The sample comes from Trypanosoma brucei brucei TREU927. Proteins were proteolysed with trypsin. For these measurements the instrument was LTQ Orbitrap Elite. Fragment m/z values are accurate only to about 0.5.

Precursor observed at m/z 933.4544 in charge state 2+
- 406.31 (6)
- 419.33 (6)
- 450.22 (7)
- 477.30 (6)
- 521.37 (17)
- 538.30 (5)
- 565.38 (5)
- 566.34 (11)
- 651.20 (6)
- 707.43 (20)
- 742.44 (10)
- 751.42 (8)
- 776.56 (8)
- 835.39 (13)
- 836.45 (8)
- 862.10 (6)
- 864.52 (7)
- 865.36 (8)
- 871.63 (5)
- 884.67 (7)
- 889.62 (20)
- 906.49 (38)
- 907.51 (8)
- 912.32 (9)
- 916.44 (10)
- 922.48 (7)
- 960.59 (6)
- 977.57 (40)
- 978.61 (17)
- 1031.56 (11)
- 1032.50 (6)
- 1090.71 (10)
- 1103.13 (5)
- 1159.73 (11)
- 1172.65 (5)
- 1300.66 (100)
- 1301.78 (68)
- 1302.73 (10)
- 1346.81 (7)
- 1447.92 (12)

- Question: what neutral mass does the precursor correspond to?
  Evaluating 2 × (m/z − 1.00728) gives 1864.894 Da.

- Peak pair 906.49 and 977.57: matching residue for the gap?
  Measured gap 71.08 versus residue mass 71.04: a match to alanine (A).

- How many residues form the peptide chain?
  It contains 16 residues.

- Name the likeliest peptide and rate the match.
  1. FAEAFPLLAAQWDAC[Carbamidomethyl]R [near certain]

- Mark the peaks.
  y3 (406.31); b4 (419.33); y4 (521.37); a5 (538.30); b5 (566.34); y11^2 (651.20); y5 (707.43); b7 (776.56); y6 (835.39); y6 M+1 (836.45); b8-H2O (871.63); b8 (889.62); y7 (906.49); y7 M+1 (907.51); y8 (977.57); y8 M+1 (978.61); b10 (1031.56); b10 M+1 (1032.50); y9 (1090.71); b11 (1159.73); y11 (1300.66); y11 M+1 (1301.78); y12 (1447.92)

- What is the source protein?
  Treble clef zinc finger domain-containing protein (Tb07.10C21.240, Q582I9), residues 258 to 273.

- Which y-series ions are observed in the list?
  y3, y4, y5, y6, y7, y8, y9, y11 and y12.

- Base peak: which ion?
  The peak at m/z 1300.66 comes from y11, that is, the last 11 residues (PLLAAQWDACR), charge 1+.

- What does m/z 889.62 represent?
  m/z 889.62 corresponds to b8, i.e. the first 8 residues (FAEAFPLL), charge 1+.